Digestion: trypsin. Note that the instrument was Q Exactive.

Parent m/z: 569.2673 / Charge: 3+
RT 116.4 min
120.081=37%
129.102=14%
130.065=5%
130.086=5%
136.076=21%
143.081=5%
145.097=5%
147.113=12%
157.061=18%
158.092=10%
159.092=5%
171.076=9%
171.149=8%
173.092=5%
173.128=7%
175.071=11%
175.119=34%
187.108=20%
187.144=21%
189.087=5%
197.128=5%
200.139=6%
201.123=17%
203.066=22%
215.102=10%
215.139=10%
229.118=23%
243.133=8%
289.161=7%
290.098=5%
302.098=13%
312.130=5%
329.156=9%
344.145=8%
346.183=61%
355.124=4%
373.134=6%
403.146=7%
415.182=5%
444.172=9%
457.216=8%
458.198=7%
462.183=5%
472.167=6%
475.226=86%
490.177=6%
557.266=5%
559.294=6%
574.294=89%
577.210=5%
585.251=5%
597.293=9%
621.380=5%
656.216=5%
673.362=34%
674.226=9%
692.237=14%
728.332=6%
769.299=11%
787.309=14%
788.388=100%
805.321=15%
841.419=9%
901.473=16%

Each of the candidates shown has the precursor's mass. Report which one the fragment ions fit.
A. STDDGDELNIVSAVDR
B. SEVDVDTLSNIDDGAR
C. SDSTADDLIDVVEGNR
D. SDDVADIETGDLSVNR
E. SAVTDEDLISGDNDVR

Candidate C. Ion types: b and y; matched: 2 for A, 1 for B, 14 for C, 3 for D and 1 for E.

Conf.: high
What each peak is: int TA-CO 145.097; y1-NH3 158.092; int ST-H2O 171.076; int TA 173.092; a2 175.071; y1 175.119; int DV-CO 187.108; int ST 189.087; int DL-CO 201.123; b2 203.066; int DV 215.102; int DL 229.118; y2 289.161; b3 290.098; int ADD 302.098; y3-NH3 329.156; int DDL 344.145; y3 346.183; b4-H2O 373.134; int TADD 403.146; int ADDL 415.182; b5-H2O 444.172; y4-H2O 457.216; y4-NH3 458.198; b5 462.183; y4 475.226; y5-NH3 557.266; y5 574.294; b6 577.210; y6 673.362; b7-H2O 674.226; b7 692.237; b8-H2O 787.309; y7 788.388; b8 805.321; y8 901.473